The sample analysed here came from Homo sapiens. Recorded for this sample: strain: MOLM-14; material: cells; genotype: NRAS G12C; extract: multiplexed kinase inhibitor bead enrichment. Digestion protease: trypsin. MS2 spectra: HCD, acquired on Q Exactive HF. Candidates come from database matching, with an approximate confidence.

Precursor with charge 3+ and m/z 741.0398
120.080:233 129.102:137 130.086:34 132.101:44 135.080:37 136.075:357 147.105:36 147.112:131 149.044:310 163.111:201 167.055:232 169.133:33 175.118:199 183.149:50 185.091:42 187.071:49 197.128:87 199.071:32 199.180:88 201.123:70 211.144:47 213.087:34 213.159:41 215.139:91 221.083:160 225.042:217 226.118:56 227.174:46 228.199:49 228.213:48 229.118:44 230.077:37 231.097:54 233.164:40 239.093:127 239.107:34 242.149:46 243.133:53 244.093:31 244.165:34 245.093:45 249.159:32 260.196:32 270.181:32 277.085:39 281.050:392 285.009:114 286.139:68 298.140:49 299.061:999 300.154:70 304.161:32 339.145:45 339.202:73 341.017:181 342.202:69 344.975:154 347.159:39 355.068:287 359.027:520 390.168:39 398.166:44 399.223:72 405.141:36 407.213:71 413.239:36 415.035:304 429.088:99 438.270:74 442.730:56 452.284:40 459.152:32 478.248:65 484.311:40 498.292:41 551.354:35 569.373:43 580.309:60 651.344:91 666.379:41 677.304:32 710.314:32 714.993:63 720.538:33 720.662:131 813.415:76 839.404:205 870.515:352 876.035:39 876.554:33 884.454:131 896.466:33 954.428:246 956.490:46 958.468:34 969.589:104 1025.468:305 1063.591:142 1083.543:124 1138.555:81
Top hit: LPQLVDM[Oxidation]AAQIADGMAYIER
P(correct): 99%
Elemental formula: C96H157N25O31S2
Calculated monoisotopic mass: 2220.0919 Da
Mass error: +2.6 ppm
Explained intensity: 23%
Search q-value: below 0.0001
Measured neutral mass: 2220.098 Da
Peak labels: Y immonium 136.08, y9 1025.47, y8 954.43, y7 839.40, y1 175.12, b8 884.45, b10 1083.54, y5 651.34, y10 1138.56, b7 813.42, int(PQLV) 438.27, b3 339.20, int(IAD) 300.15, y4 580.31, a2 183.15, b2 211.14, b6 666.38, b4 452.28, int(DM[Oxidation]AA) 405.14, b5 551.35, y2 304.16, int(ADG) 244.09